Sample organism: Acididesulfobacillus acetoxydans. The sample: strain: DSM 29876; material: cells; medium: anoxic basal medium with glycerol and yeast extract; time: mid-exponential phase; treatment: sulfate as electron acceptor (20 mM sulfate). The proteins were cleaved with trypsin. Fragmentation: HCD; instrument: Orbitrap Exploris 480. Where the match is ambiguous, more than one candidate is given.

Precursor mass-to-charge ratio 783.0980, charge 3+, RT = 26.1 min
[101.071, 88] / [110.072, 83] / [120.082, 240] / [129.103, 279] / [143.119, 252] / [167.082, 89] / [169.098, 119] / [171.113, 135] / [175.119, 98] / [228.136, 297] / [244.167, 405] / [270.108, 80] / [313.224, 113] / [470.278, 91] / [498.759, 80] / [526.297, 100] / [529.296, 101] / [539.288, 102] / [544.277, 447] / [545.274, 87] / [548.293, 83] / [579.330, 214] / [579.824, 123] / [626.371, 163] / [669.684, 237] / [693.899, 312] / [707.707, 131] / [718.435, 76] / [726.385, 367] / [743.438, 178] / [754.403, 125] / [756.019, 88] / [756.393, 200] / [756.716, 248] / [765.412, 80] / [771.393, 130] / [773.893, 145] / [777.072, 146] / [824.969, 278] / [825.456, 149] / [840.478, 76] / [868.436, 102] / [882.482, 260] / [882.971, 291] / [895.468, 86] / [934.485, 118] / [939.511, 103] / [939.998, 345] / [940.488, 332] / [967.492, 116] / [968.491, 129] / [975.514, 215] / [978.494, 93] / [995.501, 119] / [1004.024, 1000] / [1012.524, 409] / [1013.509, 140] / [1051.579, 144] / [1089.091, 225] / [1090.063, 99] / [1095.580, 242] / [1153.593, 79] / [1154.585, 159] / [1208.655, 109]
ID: GLGLGADDYVTKPFSPREVVAR
How sure: 90%
PTMs: none
Calculated monoisotopic mass: 2346.2332 Da
Mass error: +16.6 ppm
Matched intensity: 39%
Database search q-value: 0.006
Residues the ladder does not order: G1-L2, T11-K12, P13-A21
Peak assignments: {"120.082": "immonium F", "143.119": "a2", "171.113": "b2", "175.119": "y1", "228.136": "b3", "579.330": "y10^2", "693.899": "y12^2", "726.385": "y20^3", "743.438": "y13^2", "824.969": "y14^2", "882.482": "y15^2", "939.998": "y16^2", "975.514": "y17^2", "995.501": "y18-17^2", "1004.024": "y18^2", "1089.091": "y20^2"}
Likely interfering peptide: RVEIQPGDTVIISANPIPGNEK [z=3] - y5 544.277, b5 626.371, b8 895.468, b10 1095.580